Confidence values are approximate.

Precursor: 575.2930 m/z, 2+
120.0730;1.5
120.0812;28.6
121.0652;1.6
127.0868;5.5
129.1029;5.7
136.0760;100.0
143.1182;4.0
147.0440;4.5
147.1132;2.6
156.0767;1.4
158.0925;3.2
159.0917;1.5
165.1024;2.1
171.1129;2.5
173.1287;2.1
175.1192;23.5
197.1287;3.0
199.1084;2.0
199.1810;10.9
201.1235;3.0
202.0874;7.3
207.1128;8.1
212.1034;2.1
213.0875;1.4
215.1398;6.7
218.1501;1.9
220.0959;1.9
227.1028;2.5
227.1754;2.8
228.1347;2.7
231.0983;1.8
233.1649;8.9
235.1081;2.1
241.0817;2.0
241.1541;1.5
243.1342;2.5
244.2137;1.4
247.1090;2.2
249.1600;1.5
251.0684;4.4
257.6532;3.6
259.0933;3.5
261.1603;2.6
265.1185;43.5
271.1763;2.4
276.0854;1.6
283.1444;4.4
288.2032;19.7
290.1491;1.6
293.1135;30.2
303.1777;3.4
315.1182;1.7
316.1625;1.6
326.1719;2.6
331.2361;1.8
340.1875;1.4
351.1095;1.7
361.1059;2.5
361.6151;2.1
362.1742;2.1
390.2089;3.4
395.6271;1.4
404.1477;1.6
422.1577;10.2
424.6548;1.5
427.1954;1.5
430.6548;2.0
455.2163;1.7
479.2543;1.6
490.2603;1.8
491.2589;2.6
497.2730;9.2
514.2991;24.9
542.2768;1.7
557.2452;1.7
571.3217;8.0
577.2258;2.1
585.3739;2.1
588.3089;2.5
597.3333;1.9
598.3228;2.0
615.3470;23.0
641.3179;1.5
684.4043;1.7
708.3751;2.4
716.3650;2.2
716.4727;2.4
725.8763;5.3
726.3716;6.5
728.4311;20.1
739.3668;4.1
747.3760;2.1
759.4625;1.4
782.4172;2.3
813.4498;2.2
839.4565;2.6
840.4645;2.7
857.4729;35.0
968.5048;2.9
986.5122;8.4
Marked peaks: 136.0760 immonium Y; 158.0925 y1-NH3; 171.1129 internal TP-CO; 175.1192 y1; 197.1287 internal IT-H2O; 199.1084 internal TP; 215.1398 internal IT; 227.1028 internal PE; 231.0983 internal EE-CO; 241.0817 internal EE-H2O; 243.1342 internal EI; 257.6532 y4++; 259.0933 internal EE; 265.1185 a2; 271.1763 y2-NH3; 288.2032 y2; 293.1135 b2; 340.1875 internal PEI; 404.1477 b3-H2O; 422.1577 b3; 497.2730 y4-NH3; 514.2991 y4; 597.3333 y5-H2O; 598.3228 y5-NH3; 615.3470 y5; 728.4311 y6; 839.4565 y7-H2O; 840.4645 y7-H2O iso1; 857.4729 y7; 968.5048 y8-H2O; 986.5122 y8
Call: YEEITPEIR - 0.99
Monoisotopic mass: 1148.5714 Da
Precursor error: +0.1 ppm
Intensity explained: 64%
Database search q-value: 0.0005
Protein match: DNA polymerase III subunit alpha (dnaE, A0A918UQR5)
Protein positions: 569-577
Order not shown by the fragments: P6-E7

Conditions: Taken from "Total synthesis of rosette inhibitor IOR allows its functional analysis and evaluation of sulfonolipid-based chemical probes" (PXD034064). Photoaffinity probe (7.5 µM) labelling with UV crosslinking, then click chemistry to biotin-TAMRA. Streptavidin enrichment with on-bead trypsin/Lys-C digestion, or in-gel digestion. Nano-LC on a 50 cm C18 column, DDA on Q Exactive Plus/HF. The proteins were cleaved with trypsin.